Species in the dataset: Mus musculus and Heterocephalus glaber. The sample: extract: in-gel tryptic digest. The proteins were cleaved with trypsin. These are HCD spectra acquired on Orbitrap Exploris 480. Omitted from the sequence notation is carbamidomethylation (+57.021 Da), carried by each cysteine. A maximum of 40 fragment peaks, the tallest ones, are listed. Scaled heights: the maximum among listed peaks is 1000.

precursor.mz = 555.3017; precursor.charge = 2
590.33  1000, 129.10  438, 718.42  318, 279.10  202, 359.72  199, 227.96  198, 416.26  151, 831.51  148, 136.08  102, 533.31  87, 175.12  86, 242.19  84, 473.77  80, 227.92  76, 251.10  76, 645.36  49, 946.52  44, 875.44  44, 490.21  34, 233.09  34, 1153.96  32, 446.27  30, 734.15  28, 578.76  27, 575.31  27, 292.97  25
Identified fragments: {"175.12": "y1", "446.27": "y4", "533.31": "y5", "590.33": "y6", "718.42": "y7", "359.72": "y7^2+", "831.51": "y8", "416.26": "y8^2+", "946.52": "y9", "473.77": "y9^2+", "279.10": "b2", "251.10": "a2", "242.19": "internal LK", "136.08": "imm Y"}
What it could be:
1. YDLKGSTVAR: near certain, 99%
Modified residues: none
Elemental formula: C48H80N14O16
Theoretical neutral mass: 1108.5877 Da
Error: +1.1 ppm
Intensity explained: 72%
Neutral mass: 1108.589 Da
Order not shown by the fragments: T7-A9